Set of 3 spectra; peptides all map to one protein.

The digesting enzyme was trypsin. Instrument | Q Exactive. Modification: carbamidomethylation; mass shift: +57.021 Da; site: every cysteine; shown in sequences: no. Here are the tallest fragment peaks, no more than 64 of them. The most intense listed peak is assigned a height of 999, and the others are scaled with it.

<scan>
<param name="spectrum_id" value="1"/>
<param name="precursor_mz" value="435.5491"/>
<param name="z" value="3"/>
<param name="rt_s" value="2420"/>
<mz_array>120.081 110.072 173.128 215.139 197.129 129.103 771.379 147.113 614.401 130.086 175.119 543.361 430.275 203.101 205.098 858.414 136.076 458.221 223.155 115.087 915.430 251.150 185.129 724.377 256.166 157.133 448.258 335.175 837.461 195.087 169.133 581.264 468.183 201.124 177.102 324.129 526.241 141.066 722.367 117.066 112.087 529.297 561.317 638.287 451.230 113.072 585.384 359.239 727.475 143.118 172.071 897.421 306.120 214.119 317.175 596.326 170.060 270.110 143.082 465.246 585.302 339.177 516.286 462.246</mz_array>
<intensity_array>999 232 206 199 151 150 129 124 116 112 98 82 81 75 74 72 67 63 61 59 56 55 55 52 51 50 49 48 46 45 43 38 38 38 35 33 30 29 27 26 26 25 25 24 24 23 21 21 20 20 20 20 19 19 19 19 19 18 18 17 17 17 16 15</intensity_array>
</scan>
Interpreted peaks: 147.113 (y1) | 335.175 (y3) | 448.258 (y4) | 771.379 (y7) | 858.414 (y8) | 915.430 (y9) | 458.221 (y9^2) | 129.103 (y1-H2O) | 130.086 (y1-NH3) | 897.421 (y9-H2O) | 215.139 (a2) | 177.102 (internal FG-CO) | 205.098 (internal FG) | 223.155 (internal HL-CO) | 251.150 (internal HL) | 306.120 (internal GEH-H2O) | 324.129 (internal GEH) | 110.072 (H immonium) | 120.081 (F immonium)
Possible peptides:
  ELFGSGEHLGMK: confident
Likely interfering peptide: AALAIAAIR, 2+, precursor 435.28. Ions: 143.082 (b2) | 175.119 (y1) | 256.166 (b3) | 359.239 (y3) | 430.275 (y4) | 543.361 (y5) | 614.401 (y6)

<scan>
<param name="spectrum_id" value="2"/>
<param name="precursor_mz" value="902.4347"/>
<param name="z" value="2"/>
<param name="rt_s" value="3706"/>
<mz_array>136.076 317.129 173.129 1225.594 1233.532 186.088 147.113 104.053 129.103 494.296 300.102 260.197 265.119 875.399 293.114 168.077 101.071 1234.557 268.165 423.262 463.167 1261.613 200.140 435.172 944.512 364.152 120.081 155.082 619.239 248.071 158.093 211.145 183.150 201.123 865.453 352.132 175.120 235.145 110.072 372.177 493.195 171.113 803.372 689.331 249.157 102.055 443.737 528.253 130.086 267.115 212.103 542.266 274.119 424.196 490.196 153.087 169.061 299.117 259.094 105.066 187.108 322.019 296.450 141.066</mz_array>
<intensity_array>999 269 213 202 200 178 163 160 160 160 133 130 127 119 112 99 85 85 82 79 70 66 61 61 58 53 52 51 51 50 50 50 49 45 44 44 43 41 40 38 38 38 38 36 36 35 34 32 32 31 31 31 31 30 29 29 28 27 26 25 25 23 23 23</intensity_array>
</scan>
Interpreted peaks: 147.113 (y1) | 260.197 (y2) | 423.262 (y3) | 494.296 (y4) | 186.088 (b2) | 317.129 (b3) | 129.103 (y1-H2O) | 130.086 (y1-NH3) | 168.077 (b2-H2O) | 169.061 (b2-NH3) | 299.117 (b3-H2O) | 300.102 (b3-NH3) | 463.167 (b4-NH3) | 101.071 (a1) | 158.093 (a2) | 187.108 (internal VS) | 248.071 (internal SC) | 259.094 (internal EE) | 352.132 (internal GMY) | 372.177 (internal IEE) | 490.196 (internal SCIE) | 102.055 (E immonium) | 104.053 (M immonium) | 136.076 (Y immonium)
Possible peptides:
  QGMYVSCIEEIAYLK: confident
Likely interfering peptide: YEAELKPIMGEVIGTAEGEFTHER, 3+, precursor 902.78. Ions: 175.120 (y1) | 293.114 (b2) | 364.152 (b3) | 493.195 (b4) | 542.266 (y4) | 875.399 (y7) | 944.512 (b8) | 1261.613 (b11)

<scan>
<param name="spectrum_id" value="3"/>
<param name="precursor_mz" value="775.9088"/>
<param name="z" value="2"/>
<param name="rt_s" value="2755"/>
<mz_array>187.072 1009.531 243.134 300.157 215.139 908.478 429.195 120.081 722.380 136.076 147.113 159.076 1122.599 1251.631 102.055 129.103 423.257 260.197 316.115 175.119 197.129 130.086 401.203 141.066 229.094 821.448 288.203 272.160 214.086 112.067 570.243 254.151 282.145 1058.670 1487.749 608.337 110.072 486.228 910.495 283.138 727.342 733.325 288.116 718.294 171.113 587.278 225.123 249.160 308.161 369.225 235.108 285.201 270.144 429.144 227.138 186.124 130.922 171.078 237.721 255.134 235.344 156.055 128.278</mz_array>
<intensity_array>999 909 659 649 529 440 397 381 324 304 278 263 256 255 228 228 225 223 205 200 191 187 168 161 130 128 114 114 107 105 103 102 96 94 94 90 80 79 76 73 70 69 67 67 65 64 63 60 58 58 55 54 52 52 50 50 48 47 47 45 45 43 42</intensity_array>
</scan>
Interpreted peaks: 147.113 (y1) | 260.197 (y2) | 423.257 (y3) | 608.337 (y5) | 722.380 (y6) | 821.448 (y7) | 908.478 (y8) | 1009.531 (y9) | 1122.599 (y10) | 187.072 (b2) | 300.157 (b3) | 429.195 (b4) | 129.103 (y1-H2O) | 130.086 (y1-NH3) | 282.145 (b3-H2O) | 159.076 (a2) | 272.160 (a3) | 401.203 (a4) | 197.129 (internal IT-H2O) | 215.139 (internal IT) | 225.123 (internal EI-H2O) | 229.094 (internal NN) | 235.108 (internal AY) | 243.134 (internal EI) | 102.055 (E immonium) | 136.076 (Y immonium)
Possible peptides:
  GEIEITSVNNAYLK: confident

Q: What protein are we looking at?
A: Glucose-1-phosphate thymidylyltransferase (rfbA, S6A2J2, Treponema pedis).

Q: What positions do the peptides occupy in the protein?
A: ELFGSGEHLGMK (63-74), GEIEITSVNNAYLK (196-209), QGMYVSCIEEIAYLK (247-261).

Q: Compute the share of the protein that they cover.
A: 41 of 291 residues covered (14%).